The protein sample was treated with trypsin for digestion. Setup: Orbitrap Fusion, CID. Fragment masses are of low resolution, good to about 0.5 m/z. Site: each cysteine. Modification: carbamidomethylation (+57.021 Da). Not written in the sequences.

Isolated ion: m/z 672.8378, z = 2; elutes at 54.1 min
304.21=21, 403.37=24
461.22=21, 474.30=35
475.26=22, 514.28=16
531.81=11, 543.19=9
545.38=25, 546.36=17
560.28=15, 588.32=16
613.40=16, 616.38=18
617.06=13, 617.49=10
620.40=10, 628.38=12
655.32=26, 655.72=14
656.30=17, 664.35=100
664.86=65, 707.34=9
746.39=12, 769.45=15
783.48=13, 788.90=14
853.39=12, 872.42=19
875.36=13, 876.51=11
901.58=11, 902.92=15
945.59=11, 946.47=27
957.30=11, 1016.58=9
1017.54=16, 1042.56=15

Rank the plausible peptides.
AASVAAEEAAAVER - 0.99

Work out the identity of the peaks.
- y2, 304.21
- y3, 403.37
- y4, 474.30
- y5, 545.38
- y6, 616.38
- y9, 945.59
- y10, 1016.58
- b10-18, 853.39

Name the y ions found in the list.
y2, y3, y4, y5, y6, y9 and y10.